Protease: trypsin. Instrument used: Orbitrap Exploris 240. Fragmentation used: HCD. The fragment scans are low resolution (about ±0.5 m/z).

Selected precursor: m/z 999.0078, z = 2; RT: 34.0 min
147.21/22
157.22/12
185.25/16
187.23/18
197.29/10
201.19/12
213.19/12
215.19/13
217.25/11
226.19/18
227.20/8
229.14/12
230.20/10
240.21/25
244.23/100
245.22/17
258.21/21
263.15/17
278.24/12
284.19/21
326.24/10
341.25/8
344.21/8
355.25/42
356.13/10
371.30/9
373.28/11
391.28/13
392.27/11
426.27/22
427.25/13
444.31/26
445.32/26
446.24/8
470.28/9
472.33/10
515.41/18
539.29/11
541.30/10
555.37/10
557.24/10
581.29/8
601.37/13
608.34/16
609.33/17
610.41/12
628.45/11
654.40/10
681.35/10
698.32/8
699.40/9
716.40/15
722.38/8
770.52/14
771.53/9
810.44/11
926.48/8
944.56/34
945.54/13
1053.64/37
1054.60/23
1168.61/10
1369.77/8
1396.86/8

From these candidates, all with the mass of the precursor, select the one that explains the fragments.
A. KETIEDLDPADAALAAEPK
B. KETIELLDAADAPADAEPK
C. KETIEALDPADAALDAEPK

A, which is KETIEDLDPADAALAAEPK. Matching the b and y ions to the spectrum gives 18 for A, 8 for B and 8 for C.

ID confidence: very strong
Annotation: {"147.21": "y1", "226.19": "y2-H2O", "240.21": "b2-H2O", "244.23": "y2", "258.21": "b2", "341.25": "b3-H2O", "355.25": "y3-H2O", "356.13": "y3-H2O 13C", "373.28": "y3", "426.27": "y4-H2O", "444.31": "y4", "472.33": "b4", "515.41": "y5", "601.37": "b5", "628.45": "y6", "698.32": "b6-H2O", "699.40": "b6-NH3 or y7", "716.40": "b6", "770.52": "y8", "926.48": "b8-H2O", "944.56": "b8", "945.54": "b8 13C", "1053.64": "y11", "1054.60": "y11 13C", "1168.61": "y12", "1369.77": "b13", "1396.86": "y14"}